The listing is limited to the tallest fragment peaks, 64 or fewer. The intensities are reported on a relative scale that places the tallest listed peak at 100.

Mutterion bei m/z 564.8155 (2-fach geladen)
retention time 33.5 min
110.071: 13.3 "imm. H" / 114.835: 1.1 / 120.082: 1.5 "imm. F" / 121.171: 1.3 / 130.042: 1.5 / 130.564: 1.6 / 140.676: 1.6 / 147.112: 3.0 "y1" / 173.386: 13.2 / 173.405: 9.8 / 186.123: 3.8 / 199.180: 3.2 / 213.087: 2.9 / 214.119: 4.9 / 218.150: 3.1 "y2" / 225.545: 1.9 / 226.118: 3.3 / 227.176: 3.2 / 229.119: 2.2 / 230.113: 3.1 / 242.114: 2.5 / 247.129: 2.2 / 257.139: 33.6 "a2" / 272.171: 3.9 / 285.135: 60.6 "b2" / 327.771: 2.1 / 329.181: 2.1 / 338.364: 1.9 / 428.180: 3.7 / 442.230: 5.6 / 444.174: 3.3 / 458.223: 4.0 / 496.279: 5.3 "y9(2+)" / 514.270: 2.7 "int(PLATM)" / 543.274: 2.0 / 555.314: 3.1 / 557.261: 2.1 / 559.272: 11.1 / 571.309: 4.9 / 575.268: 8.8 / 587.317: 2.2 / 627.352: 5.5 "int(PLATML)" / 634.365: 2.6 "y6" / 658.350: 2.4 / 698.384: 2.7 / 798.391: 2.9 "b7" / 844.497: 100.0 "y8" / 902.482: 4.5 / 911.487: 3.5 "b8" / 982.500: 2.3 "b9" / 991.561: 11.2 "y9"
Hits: {"HFPLATMLAK": 0.99}
Formula: C53H85N13O12S; Theoretical neutral mass: 1127.6161 Da; Intensity explained: 65%; Bonds covered: 6 of 9; Protein's organism: Ferrimicrobium acidiphilum; Order taken from the database: P3-L4, A5-M7

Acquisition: The sample under study is from Ferrimicrobium acidiphilum DSM 19497. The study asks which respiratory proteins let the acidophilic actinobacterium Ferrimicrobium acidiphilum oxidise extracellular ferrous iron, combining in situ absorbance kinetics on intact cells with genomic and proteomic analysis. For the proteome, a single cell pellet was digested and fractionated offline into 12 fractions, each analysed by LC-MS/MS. Sample conditions: run type: fraction series; strain: DSM 19497; material: cells; fraction: basic reverse phase fraction 04. Digestion of the proteins employed trypsin. Fragmentation: HCD; instrument: Orbitrap Fusion.